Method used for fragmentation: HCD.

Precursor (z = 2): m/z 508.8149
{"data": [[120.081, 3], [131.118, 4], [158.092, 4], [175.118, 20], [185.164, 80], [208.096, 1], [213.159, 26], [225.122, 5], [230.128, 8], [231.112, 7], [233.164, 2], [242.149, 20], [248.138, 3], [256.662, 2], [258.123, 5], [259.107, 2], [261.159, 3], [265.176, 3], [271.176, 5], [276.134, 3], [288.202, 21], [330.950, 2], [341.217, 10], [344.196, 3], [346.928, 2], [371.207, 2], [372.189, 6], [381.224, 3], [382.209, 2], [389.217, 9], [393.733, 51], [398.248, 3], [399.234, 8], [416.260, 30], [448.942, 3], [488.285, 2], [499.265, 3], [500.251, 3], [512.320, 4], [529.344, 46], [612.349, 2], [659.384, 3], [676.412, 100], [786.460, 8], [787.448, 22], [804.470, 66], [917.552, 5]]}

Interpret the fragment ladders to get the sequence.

Neutral precursor mass: 1015.615 Da, from m/z 508.8149 at charge 2+.

The y series is read from the C-terminus and starts from water plus a proton (19.018):
y1 175.118: +156.100 = R
y2 288.202: +113.084 = L/I
y3 416.260: +128.058 = Q
y4 529.344: +113.084 = L/I
y5 676.412: +147.068 = F
y6 804.470: +128.058 = Q
y7 917.552: +113.082 = L/I
The whole peptide (MH+) lies 99.07 above the last y ion, matching V

b-ion series, N-terminus onward, starting at 1.007 (a proton):
b2 213.159: +212.152 = a gap consistent with L/I + V
b3 341.217: +128.058 = Q
b4 488.285: +147.068 = F

This spectrum was matched to VLQFLQLR, which has a computed mass of 1015.618 Da. Caveat: nothing in these steps tells L from I.

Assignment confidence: near certain
Peak labels:
676.412,y5
185.164,a2
804.470,y6
529.344,y4
416.260,y3
213.159,b2
787.448,y6-17
288.202,y2
242.149,internal LQ
175.118,y1
341.217,b3
389.217,internal LQF
399.234,y3-17
917.552,y7
271.176,y2-17
512.320,y4-17
158.092,y1-17
398.248,y3-18
276.134,internal QF
659.384,y5-17
248.138,internal QF-28
120.081,immonium F
265.176,y4(2+)
261.159,internal FL
256.662,y4-17(2+)
233.164,internal FL-28
488.285,b4